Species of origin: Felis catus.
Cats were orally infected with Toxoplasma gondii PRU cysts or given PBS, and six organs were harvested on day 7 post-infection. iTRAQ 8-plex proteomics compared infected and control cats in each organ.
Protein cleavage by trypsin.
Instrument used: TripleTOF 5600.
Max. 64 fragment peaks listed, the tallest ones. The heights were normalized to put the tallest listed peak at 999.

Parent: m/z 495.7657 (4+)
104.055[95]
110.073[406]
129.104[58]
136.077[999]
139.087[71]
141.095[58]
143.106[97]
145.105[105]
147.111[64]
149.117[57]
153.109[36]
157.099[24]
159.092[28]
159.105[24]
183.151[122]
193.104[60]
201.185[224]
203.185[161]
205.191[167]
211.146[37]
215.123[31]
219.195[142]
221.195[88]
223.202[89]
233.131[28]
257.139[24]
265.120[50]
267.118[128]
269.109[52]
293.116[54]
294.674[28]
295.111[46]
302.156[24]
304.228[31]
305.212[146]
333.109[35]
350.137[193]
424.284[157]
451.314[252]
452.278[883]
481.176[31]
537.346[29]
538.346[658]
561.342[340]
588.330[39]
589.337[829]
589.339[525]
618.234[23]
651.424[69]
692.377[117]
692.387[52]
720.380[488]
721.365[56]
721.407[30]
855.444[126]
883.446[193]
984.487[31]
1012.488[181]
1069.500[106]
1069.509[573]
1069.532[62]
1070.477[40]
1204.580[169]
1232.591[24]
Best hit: [iTRAQ8plex]-FHMYEGYPLSK[iTRAQ8plex]
Certainty: confident
PTMs: an iTRAQ 8-plex tag on the N-terminus and an iTRAQ 8-plex tag on K11
Elemental formula: C79[13C]14H138N20[15N]2O23S
Explained intensity: 68%
Protein match: Purine nucleoside phosphorylase (PNP, A0ABI7XWD4)
Protein's organism: Felis catus
Measured neutral mass: 1979.034 Da
Stretches of unproven order: none
Peak labels:
104.055[95] <M immonium>
110.073[406] <H immonium>
129.104[58] <unknown>
136.077[999] <Y immonium>
139.087[71] <unknown>
141.095[58] <unknown>
143.106[97] <unknown>
145.105[105] <unknown>
147.111[64] <unknown>
149.117[57] <unknown>
153.109[36] <unknown>
157.099[24] <unknown>
159.092[28] <unknown>
159.105[24] <unknown>
183.151[122] <int PL-CO>
193.104[60] <unknown>
201.185[224] <unknown>
203.185[161] <unknown>
205.191[167] <unknown>
211.146[37] <int PL>
215.123[31] <unknown>
219.195[142] <unknown>
221.195[88] <unknown>
223.202[89] <unknown>
233.131[28] <unknown>
257.139[24] <unknown>
265.120[50] <unknown>
267.118[128] <int MY-CO>
269.109[52] <unknown>
293.116[54] <unknown>
294.674[28] <unknown>
295.111[46] <int MY>
302.156[24] <unknown>
304.228[31] <unknown>
305.212[146] <intact tag>
333.109[35] <unknown>
350.137[193] <int YEG>
424.284[157] <a1+>
451.314[252] <y1+>
452.278[883] <b1+>
481.176[31] <int MYEG>
537.346[29] <unknown>
538.346[658] <y2+>
561.342[340] <a2+>
588.330[39] <unknown>
589.337[829] <unknown>
589.339[525] <b2+>
618.234[23] <unknown>
651.424[69] <y3+>
692.377[117] <unknown>
692.387[52] <a3+>
720.380[488] <b3+>
721.365[56] <unknown>
721.407[30] <unknown>
855.444[126] <a4+>
883.446[193] <b4+>
984.487[31] <a5+>
1012.488[181] <b5+>
1069.500[106] <unknown>
1069.509[573] <b6+>
1069.532[62] <unknown>
1070.477[40] <unknown>
1204.580[169] <a7+>
1232.591[24] <b7+>